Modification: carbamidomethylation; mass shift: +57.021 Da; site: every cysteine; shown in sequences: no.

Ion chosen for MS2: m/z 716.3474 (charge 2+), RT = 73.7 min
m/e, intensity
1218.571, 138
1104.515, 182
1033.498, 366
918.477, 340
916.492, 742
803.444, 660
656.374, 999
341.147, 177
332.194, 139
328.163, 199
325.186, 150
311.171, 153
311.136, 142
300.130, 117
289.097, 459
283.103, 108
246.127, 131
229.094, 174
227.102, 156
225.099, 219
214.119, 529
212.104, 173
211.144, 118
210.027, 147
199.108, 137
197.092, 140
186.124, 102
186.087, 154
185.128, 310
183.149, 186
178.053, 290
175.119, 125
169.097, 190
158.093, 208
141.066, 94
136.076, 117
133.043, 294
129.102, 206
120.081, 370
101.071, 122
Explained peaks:
185.13,y1+
332.19,y2+
656.37,y5+
803.44,y6+
918.48,y7+
1033.50,y8+
1104.52,y9+
1218.57,y10+
214.12,b2+
328.16,b3+
197.09,b2-NH3+
311.14,b3-NH3+
186.12,a2+
158.09,int(NA-CO)
186.09,int(NA)
212.10,int(PN)
229.09,int(NN)
300.13,int(NNA)
325.19,int(PNL)
120.08,imm. F
Sequence: VNNADDFPNLFR[+10.0083] (99%)
Mods: a heavy SILAC label on R12; Chemical formula: C57[13C]6H92N14[15N]4O20; Calculated mass: 1430.6818 Da; Error: -1.1 ppm; Bonds covered: 8 of 11; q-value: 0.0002; Protein match: Acetyl-CoA carboxylase 1 (ACACA, Q13085); Protein's organism: Homo sapiens

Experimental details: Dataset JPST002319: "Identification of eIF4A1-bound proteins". The material is from Homo sapiens. Sample details: strain: HEK293; material: cells; extract: streptavidin pulldown; silac mix: light naive cells vs heavy SBP-tagged eIF4A1-expressing cells. The digesting enzyme was trypsin. MS instrument: Q Exactive.